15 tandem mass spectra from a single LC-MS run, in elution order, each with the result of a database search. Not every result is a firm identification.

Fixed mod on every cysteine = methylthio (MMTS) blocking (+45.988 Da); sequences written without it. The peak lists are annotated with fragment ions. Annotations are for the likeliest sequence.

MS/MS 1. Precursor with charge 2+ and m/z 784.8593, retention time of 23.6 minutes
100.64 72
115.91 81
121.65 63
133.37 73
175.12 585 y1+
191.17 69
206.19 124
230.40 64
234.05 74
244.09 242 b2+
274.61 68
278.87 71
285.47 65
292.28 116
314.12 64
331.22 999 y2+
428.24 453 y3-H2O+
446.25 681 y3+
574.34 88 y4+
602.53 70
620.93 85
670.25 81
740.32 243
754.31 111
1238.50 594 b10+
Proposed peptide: DQYEQMAEKN[Deamidated]RR (70%)
Observed mass: 1567.704 Da

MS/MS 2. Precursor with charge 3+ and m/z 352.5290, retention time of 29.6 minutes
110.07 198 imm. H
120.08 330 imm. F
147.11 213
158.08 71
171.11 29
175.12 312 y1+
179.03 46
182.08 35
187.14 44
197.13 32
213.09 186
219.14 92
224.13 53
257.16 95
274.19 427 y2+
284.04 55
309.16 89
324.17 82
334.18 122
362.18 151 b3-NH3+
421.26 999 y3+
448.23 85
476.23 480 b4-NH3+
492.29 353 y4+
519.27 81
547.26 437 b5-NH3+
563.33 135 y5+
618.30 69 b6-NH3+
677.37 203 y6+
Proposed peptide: QLHNAAFVR (99%)
Modified residues: none
Monoisotopic mass: 1054.5672 Da
Observed mass: 1054.565 Da

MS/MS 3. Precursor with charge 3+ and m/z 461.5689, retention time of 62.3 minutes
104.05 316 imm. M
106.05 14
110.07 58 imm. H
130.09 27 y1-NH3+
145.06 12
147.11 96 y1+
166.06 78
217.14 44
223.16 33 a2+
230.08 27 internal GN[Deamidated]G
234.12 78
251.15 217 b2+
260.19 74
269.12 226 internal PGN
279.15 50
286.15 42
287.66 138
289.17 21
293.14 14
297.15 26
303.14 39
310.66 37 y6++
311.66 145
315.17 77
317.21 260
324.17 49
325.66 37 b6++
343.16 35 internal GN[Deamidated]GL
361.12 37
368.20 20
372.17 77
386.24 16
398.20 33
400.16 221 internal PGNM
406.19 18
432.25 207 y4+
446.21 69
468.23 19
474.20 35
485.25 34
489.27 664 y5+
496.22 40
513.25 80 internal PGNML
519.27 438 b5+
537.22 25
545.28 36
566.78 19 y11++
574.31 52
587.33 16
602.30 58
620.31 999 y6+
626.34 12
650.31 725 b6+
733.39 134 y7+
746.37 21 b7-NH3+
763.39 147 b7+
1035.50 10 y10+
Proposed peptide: IHPGNMLMGN[Deamidated]GLK (99%)
Modified residues: deamidation on N10
Monoisotopic mass: 1381.6846 Da
Observed mass: 1381.685 Da

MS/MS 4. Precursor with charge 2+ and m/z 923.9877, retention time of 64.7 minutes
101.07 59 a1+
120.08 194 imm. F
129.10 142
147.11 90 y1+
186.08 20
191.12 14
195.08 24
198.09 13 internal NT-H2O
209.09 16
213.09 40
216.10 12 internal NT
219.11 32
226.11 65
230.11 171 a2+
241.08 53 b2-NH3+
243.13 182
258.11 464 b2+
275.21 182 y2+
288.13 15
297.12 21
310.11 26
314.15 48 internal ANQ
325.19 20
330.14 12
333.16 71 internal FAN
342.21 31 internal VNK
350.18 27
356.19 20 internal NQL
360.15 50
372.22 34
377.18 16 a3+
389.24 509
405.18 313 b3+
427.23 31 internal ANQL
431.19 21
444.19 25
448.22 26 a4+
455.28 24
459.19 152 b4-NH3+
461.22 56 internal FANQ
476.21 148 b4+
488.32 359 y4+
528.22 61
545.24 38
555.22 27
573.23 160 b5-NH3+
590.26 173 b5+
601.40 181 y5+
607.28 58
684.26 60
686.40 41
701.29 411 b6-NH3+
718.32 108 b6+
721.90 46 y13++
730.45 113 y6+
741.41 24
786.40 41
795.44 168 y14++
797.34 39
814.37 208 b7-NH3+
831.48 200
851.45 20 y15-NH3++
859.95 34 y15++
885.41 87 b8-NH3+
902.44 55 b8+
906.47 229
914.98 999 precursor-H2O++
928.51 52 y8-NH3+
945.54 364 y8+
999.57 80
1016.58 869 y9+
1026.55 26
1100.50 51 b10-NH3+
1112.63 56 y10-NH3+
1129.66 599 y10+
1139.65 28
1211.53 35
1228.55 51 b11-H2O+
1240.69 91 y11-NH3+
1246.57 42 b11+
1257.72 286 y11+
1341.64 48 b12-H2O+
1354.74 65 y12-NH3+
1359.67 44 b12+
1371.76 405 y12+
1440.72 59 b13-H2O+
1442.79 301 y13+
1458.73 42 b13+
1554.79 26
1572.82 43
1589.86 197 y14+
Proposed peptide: QEFANQLANTEIVNKK (99%)
Modified residues: none
Monoisotopic mass: 1845.9585 Da
Source protein: Uncharacterized protein (PSON_ATCC_30995.1.T0880154, A0A8S1PVU4)
Observed mass: 1845.961 Da
Termini: one end was not made by the enzyme

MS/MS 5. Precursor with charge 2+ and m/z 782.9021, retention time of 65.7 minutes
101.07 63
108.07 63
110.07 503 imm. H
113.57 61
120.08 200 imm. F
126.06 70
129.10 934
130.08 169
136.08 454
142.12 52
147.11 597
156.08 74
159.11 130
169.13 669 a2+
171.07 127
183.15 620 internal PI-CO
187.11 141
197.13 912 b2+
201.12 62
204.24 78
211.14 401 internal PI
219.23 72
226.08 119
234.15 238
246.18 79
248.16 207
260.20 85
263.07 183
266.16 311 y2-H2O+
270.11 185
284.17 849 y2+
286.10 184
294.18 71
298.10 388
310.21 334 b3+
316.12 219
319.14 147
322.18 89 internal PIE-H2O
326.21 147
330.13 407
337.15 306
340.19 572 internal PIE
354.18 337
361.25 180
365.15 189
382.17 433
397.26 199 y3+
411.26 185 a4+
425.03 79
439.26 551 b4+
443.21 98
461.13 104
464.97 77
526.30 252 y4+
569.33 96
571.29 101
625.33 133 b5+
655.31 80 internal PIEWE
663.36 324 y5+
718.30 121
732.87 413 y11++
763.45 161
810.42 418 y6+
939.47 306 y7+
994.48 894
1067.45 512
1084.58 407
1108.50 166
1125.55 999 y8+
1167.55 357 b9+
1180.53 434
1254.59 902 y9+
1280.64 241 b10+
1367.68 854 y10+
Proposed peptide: VPIEWEFHEIHK selected as M+1 (99%)
Modified residues: none
Monoisotopic mass: 1562.7882 Da
Observed mass: 1563.790 Da (M+1 peak)

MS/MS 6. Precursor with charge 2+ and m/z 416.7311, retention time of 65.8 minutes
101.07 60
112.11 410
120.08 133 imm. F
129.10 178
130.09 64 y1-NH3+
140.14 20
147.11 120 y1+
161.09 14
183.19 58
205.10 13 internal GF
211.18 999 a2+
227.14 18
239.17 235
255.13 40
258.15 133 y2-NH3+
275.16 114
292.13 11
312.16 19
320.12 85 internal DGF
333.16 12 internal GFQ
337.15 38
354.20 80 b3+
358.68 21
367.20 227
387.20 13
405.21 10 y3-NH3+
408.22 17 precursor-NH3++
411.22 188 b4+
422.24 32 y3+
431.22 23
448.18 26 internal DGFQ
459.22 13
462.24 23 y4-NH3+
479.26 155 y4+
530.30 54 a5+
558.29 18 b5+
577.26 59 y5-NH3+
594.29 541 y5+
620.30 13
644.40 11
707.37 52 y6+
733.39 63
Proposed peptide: [Delta:H(2)C(2)]-VLDGFQK (85%)
Modified residues: an acetaldehyde adduct on the N-terminus
Monoisotopic mass: 831.4491 Da
Observed mass: 831.448 Da

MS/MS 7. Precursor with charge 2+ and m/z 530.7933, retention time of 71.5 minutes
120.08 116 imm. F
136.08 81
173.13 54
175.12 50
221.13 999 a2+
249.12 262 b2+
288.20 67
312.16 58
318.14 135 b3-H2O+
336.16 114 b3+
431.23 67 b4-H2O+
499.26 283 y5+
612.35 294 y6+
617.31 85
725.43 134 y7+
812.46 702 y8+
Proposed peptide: TFSLLGGHTK (90%)
Modified residues: none
Monoisotopic mass: 1059.5713 Da
Observed mass: 1059.572 Da
Termini: one end was not made by the enzyme

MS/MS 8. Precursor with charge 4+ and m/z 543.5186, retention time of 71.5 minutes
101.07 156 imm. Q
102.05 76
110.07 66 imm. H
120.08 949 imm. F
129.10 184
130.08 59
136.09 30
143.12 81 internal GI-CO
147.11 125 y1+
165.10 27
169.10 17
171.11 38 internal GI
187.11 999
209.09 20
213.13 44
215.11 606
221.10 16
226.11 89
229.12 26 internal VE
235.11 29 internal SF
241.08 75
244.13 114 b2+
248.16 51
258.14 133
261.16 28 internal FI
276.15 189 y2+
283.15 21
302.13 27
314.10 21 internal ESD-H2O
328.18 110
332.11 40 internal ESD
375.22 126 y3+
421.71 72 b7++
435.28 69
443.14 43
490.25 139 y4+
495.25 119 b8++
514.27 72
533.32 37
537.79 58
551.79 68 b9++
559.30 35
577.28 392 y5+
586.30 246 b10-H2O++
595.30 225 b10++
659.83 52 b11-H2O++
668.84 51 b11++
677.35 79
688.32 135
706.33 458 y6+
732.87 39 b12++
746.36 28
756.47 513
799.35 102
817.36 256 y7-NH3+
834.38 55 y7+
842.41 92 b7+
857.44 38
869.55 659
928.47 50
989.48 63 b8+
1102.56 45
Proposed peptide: DKGIQYHFISFQESDVEK selected as M+1 (99%)
Modified residues: none
Monoisotopic mass: 2169.0378 Da
Source protein: Uncharacterized protein (POCTA_138.1.T0030431, A0A8S1RZB4)
Observed mass: 2170.045 Da (M+1 peak)

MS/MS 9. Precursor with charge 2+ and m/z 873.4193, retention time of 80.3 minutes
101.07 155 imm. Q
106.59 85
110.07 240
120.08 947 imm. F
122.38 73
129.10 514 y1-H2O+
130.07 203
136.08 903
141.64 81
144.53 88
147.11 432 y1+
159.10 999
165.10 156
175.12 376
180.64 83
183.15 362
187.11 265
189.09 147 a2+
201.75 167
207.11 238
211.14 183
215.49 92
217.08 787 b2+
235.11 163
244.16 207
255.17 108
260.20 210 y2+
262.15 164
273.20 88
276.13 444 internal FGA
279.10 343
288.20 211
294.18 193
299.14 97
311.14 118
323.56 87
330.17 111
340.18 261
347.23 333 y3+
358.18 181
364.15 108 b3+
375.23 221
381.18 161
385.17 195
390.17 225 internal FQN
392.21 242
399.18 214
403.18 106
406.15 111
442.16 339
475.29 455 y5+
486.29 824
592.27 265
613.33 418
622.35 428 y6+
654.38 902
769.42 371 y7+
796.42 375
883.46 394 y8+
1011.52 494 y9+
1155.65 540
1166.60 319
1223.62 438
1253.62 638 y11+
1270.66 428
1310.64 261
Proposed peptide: SEFQNQQNFFGASLK selected as M+1 (99%)
Modified residues: none
Monoisotopic mass: 1743.8216 Da
Source protein: Uncharacterized protein (POCTA_138.1.T0830042, A0A8S1W7K7)
Observed mass: 1744.824 Da (M+1 peak)

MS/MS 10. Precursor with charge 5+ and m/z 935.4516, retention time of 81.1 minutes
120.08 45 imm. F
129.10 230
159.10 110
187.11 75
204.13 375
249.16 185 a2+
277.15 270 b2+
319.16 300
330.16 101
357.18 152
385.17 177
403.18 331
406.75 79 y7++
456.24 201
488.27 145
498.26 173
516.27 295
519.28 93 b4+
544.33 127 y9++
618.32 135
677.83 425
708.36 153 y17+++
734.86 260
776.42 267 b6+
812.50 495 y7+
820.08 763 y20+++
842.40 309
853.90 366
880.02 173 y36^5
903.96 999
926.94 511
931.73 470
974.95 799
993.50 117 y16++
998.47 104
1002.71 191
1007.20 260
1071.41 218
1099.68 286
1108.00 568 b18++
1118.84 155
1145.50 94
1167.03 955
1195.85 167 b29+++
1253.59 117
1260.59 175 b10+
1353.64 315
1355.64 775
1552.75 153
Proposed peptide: LYIEKEPEEEPQDQQKDDPTHHDNFYETEFKPNSLLLR selected as M+1 (60%)
Observed mass: 4672.222 Da (M+1 peak)

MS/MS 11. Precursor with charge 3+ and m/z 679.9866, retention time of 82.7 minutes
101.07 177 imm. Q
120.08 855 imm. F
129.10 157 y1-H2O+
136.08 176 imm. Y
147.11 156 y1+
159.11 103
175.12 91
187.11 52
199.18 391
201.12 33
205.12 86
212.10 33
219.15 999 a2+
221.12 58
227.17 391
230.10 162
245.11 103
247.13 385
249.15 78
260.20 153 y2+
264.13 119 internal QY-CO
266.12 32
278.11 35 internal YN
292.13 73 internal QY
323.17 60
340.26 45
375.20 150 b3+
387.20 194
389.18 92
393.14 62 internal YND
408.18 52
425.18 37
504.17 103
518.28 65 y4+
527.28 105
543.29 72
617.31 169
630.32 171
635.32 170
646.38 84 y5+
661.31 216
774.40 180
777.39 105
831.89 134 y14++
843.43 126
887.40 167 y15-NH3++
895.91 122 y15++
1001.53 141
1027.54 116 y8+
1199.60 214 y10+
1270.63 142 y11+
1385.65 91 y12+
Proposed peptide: FVQYNDAGDSFFKEELK selected as M+1 (80%); FVQYN[Deamidated]DAGDSFFKEELK (10%)
The extra dalton could be deamidation or an isotope peak.
Observed mass: 2036.938 Da (M+1 peak)

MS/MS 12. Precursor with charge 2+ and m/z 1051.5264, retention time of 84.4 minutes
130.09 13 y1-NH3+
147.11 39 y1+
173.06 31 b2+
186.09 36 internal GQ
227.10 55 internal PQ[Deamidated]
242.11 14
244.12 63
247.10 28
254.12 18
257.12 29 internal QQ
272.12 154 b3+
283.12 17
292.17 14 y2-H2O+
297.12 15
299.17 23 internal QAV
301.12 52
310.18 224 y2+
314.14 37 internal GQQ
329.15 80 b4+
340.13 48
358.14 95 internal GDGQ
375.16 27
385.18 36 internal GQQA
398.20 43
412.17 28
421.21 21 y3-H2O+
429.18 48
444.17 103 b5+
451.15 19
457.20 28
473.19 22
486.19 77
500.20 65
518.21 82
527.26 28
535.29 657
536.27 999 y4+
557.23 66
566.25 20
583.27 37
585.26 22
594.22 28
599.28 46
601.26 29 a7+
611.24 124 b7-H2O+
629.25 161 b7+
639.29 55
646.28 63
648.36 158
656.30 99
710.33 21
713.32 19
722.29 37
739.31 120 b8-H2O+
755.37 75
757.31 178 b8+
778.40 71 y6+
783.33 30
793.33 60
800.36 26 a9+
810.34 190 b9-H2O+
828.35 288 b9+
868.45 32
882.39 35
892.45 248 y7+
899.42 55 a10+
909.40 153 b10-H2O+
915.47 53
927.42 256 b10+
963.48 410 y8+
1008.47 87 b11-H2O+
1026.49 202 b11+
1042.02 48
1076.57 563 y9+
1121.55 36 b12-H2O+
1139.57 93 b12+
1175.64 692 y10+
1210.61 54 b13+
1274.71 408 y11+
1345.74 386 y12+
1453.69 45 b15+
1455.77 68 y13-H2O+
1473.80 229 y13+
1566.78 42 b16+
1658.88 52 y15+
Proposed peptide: DGVGDGQQAVVLANELPQ[Deamidated]YK (95%)
Modified residues: deamidation on Q18
Monoisotopic mass: 2101.0328 Da
Observed mass: 2101.038 Da

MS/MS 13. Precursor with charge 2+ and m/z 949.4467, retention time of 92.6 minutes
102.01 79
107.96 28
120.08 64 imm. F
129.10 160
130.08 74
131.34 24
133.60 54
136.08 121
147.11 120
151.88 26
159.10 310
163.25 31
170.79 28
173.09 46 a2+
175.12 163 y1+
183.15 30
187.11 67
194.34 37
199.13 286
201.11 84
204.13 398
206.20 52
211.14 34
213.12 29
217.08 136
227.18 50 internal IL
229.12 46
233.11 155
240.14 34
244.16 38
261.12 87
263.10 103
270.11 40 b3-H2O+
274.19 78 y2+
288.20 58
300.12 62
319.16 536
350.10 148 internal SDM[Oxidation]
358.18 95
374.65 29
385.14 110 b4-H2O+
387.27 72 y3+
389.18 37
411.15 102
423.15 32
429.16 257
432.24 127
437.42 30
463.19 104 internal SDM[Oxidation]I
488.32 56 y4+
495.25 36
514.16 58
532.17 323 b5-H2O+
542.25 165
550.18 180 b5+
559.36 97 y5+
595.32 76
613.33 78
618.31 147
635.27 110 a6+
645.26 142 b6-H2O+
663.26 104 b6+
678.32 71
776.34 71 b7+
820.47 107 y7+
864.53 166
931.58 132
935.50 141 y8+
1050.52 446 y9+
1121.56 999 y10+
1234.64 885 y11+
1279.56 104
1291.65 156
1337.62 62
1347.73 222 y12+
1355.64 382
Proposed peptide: EASDM[Oxidation]ILADDNFATIVR selected as M+1 (90%)
Modified residues: oxidation on M5
Monoisotopic mass: 1895.8935 Da
Observed mass: 1896.879 Da (M+1 peak)

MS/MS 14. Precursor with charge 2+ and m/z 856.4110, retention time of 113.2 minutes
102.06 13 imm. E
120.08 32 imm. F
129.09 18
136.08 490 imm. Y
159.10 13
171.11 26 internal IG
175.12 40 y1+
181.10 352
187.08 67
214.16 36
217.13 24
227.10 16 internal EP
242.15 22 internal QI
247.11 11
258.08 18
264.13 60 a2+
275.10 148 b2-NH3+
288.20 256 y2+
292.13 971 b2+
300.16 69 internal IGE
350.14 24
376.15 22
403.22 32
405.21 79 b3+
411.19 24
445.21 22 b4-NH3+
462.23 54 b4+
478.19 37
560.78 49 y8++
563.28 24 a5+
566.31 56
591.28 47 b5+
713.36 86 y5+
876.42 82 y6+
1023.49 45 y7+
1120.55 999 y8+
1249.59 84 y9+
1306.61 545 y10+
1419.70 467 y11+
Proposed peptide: YQIGEPFYFYDLR selected as M+1 (99%)
Modified residues: none
Monoisotopic mass: 1709.8090 Da
Observed mass: 1710.807 Da (M+1 peak)

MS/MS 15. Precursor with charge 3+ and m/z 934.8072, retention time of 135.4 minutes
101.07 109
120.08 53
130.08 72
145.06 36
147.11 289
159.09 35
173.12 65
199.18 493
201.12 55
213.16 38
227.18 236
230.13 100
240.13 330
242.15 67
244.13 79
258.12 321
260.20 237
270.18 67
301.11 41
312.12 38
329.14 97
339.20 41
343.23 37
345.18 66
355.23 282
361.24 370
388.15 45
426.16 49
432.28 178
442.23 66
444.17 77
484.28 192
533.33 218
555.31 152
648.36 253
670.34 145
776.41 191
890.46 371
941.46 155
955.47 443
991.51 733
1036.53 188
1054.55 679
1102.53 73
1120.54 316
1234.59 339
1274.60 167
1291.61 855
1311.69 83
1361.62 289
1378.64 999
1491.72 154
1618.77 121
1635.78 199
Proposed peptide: no reliable match
Observed mass: 2801.400 Da

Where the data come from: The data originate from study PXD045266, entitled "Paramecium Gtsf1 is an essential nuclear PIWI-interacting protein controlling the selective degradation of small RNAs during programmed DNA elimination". Sample from Paramecium triaurelia. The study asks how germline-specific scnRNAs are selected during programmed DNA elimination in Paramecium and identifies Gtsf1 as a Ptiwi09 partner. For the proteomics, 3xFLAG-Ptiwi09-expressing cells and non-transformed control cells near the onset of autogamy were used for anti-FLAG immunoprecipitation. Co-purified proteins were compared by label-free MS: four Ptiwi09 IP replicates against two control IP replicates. The sample: strain: 51; material: whole cells; time: about 1.5 h before onset of autogamy; extract: anti-FLAG immunoprecipitation. Cleavage enzyme: trypsin. Instrument | LTQ Orbitrap Elite.